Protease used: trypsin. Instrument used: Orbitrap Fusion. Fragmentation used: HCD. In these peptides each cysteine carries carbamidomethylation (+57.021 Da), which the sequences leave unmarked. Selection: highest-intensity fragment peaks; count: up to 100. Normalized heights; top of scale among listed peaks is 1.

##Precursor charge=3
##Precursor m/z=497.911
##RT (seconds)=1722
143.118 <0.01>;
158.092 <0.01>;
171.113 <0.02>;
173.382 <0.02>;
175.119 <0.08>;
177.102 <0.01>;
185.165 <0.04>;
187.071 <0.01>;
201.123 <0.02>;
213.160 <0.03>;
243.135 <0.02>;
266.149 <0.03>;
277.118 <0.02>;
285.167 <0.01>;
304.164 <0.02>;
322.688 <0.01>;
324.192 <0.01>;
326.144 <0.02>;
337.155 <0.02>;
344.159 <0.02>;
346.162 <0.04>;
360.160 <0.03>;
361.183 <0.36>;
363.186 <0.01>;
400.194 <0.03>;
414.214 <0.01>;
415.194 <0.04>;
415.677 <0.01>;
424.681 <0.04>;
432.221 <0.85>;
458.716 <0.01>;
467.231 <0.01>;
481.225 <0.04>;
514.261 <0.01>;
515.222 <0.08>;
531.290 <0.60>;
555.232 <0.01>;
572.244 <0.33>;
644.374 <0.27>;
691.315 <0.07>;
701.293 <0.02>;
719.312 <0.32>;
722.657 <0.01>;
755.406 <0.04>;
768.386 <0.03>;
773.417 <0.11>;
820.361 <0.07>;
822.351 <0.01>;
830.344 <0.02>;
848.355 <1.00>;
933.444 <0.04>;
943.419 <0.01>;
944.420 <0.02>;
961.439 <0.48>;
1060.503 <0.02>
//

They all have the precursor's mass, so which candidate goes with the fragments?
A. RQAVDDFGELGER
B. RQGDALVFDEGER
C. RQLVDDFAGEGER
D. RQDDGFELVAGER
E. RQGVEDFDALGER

Answer: D
Per candidate, the matched b and y ions number 4 for A, 4 for B, 4 for C, 20 for D and 4 for E.

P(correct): 99%
Peak annotations: int(VA-CO) at 143.118, y1-NH3 at 158.092, int(VA) at 171.113, y1 at 175.119, int(LV-CO) at 185.165, int(GE) at 187.071, int(LV) at 213.160, int(EL) at 243.135, y5^2 at 266.149, int(FE) at 277.118, b2 at 285.167, y2 at 304.164, y6^2 at 322.688, y3-NH3 at 344.159, b6^2 at 360.160, y3 at 361.183, b3 at 400.194, y4-H2O at 414.214, y4-NH3 at 415.194, b7-H2O^2 at 415.677, b7^2 at 424.681, y4 at 432.221, b8^2 at 481.225, y5-NH3 at 514.261, b4 at 515.222, y5 at 531.290, b5 at 572.244, y6 at 644.374, a6 at 691.315, b6 at 719.312, y7-H2O at 755.406, y7 at 773.417, a7 at 820.361, b7-H2O at 830.344, b7 at 848.355, a8 at 933.444, b8-NH3 at 944.420, b8 at 961.439, b9 at 1060.503